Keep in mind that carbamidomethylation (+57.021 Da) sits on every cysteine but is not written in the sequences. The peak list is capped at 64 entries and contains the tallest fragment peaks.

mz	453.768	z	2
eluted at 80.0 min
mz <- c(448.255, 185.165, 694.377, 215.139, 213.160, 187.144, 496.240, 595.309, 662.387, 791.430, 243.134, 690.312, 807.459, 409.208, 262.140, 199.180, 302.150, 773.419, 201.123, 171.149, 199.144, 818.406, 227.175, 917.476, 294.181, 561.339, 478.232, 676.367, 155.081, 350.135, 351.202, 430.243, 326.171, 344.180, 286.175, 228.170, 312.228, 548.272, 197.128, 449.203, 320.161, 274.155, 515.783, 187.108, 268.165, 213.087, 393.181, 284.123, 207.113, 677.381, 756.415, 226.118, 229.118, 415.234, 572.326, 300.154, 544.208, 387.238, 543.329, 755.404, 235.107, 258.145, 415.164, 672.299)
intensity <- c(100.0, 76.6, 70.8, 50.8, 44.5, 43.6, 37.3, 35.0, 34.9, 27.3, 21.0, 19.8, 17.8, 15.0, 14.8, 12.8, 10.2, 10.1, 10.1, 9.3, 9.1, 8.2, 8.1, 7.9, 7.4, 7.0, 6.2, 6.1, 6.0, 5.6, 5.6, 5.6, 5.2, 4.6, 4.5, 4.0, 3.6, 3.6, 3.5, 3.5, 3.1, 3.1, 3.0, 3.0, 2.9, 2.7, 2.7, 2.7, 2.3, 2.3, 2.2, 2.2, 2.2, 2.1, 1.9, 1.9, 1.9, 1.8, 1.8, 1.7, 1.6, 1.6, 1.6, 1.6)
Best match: VLVVSFDK, confident, 99%
Modifications: none | Formula: C43H71N9O12 | Calculated monoisotopic mass: 905.5222 Da | Explained intensity: 41% | Protein: Uncharacterized protein aq_1873 (aq_1873, O67720) | Protein positions: 152-159 | Species: Aquifex aeolicus | Order not fixed by the main ion series: D7-K8
Annotated peaks:
* 185.165 = a2
* 213.160 = b2
* 262.140 = y2
* 268.165 = VVS-H2O internal
* 286.175 = VVS internal
* 312.228 = b3
* 350.135 = SFD internal
* 409.208 = y3
* 449.203 = VSFD internal
* 478.232 = y4-H2O
* 496.240 = y4
* 595.309 = y5
* 676.367 = y6-H2O
* 694.377 = y6
* 807.459 = y7
Looks chimeric with: IETLPGFK, 2+, precursor 452.76. Ions: b2 243.134, y2 294.181, b3 344.180, y3 351.202, y4 448.255, y5 561.339, y6 662.387, y7 791.430

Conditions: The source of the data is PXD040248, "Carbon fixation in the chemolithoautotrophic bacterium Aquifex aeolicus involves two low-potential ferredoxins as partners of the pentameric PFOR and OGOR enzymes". Sample from Aquifex aeolicus. Cells lysed, total soluble and membrane proteins solubilised in 5% SDS, trypsin digested on S-Trap micro columns; nano-LC C18 (EASY-spray) on Q Exactive Plus, top-10 data-dependent acquisition, Proteome Discoverer/Sequest search. Sample conditions: strain: VF5; material: cells; medium: SME mineral medium with thiosulfate under H2/CO2; time: late exponential phase; extract: total protein extract (5% SDS), S-Trap digestion. The protease here was trypsin. Fragmented by HCD.